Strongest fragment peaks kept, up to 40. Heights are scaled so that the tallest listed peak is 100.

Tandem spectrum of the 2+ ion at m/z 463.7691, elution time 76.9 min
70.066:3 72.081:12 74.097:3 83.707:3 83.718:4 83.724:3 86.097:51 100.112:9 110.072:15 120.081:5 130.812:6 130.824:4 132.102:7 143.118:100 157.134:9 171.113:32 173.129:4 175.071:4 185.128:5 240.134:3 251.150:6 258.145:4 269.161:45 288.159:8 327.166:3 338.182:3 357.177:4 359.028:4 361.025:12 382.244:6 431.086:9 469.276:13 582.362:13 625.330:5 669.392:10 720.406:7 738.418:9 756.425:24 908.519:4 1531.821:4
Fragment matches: 132.10 = y1 +L; 269.16 = y2 +H; 382.24 = y3 +I; 469.28 = y4 +S; 582.36 = y5 +L; 669.39 = y6 +S; 756.43 = y7 +S; 171.11 = b2 +GL; 258.15 = b3 +S; 251.15 = y2-H2O; 738.42 = y7-H2O; 240.13 = b3-H2O; 327.17 = b4-H2O; 143.12 = a2; 175.07 = int(SS); 338.18 = int(SIH); 86.10 = imm(L/I); 110.07 = imm(H)
Potential peptides: {"GLSSLSIHL": 0.85, "VASSILSHI": 0.15}
The evidence is split between these peptides.
Modified residues: none
Molecular formula: C41H71N11O13
Share of listed intensity explained: 74%
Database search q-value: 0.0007
Species: Homo sapiens

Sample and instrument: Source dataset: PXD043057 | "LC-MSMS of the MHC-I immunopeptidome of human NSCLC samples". Organism(s): Homo sapiens. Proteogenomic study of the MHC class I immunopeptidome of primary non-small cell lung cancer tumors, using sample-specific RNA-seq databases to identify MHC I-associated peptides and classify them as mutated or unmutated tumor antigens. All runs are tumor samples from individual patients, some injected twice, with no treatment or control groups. Recorded for this sample: material: lung tumor tissue; clinical group: non-small cell lung carcinoma; extract: MHC class I immunoprecipitation (W6/32), eluted peptides. The peptides were not produced by a protease digestion step. Tandem mass spectra were obtained on orbitrap.